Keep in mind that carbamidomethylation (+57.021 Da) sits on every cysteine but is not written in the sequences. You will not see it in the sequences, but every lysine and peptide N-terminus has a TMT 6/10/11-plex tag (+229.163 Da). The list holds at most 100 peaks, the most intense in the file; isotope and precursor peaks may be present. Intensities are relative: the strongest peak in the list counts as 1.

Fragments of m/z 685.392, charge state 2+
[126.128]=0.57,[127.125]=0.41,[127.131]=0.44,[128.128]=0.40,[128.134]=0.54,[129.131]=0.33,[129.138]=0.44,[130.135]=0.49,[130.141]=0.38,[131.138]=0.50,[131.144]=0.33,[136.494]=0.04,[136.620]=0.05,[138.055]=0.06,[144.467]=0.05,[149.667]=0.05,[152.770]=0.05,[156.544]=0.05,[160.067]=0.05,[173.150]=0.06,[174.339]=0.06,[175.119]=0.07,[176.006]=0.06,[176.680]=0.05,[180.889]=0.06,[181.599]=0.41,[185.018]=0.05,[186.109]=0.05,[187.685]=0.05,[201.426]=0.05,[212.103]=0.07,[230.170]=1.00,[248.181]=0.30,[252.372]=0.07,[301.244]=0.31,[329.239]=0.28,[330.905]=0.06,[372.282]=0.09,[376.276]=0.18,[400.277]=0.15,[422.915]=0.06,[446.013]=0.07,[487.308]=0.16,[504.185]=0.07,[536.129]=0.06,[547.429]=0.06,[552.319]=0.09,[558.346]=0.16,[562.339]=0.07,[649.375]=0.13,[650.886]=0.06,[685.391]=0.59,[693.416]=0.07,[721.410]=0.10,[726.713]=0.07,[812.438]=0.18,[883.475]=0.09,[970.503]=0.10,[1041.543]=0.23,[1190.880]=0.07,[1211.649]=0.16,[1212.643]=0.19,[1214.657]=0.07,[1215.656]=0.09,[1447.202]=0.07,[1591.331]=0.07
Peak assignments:
ion	m/z
reporter	126.13
reporter	127.13
reporter	127.13
reporter	128.13
reporter	128.13
reporter	129.13
reporter	129.14
reporter	130.14
reporter	130.14
reporter	131.14
reporter	131.14
intact tag	230.17
a1	301.24
b1	329.24
a2	372.28
y1	376.28
b2	400.28
b3	487.31
b4	558.35
y3	562.34
y4	649.38
parent(2+)	685.39
a5	693.42
b5	721.41
y5	812.44
y6	883.48
y7	970.50
y8	1041.54
Shortlist:
  VASAYSGEK: 99%
Modifications: only the fixed ones; Cleavages seen: 7 of 8; Protein: Protein bassoon (Bsn, O88778); Location: 3441-3449; Protein's organism: Rattus norvegicus; Precursor neutral mass: 1368.769 Da; Order taken from the database: G7-E8

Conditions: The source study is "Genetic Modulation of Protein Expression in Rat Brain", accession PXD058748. Sample origin: Rattus norvegicus. The sample: material: whole brain. The digesting enzyme was trypsin. Mass spectrometer: Orbitrap Fusion. Fragmentation method: HCD.